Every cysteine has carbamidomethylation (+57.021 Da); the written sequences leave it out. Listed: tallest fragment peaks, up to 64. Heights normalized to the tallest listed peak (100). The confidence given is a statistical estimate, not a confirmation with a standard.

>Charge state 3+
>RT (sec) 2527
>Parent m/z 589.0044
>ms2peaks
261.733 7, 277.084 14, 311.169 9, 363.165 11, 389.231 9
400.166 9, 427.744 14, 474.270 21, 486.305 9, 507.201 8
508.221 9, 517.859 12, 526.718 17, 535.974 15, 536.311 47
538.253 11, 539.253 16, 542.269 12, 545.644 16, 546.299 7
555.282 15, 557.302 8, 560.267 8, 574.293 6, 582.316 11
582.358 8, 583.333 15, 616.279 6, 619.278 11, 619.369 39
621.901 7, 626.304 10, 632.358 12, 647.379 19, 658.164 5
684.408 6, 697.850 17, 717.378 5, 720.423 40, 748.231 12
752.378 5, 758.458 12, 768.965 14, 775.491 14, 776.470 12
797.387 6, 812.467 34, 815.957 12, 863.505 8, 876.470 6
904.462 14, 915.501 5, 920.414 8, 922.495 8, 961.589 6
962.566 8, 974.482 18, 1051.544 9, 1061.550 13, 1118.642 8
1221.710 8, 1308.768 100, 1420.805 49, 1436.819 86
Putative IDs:
#1 AASVQAYLVSKGLKSSR | 0.90
Elemental formula: C77H133N23O24 | Calculated mass: 1763.9894 Da | Bonds covered: 6 of 16 | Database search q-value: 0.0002
Assignments:
b4-H2O	311.169
internal-QAY	363.165
precursor-NH3^3	583.333
y11^2	619.369
y6	647.379
y7-NH3	758.458
y7	775.491
y9	961.589
b11	1118.642
y12	1308.768
y13	1436.819

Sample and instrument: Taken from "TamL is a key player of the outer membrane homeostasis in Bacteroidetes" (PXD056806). The sample material stems from Flavobacterium johnsoniae. Conditions of this sample: medium: CYE medium. Peptides were generated by digestion with trypsin. The spectra were recorded on timsTOF Pro.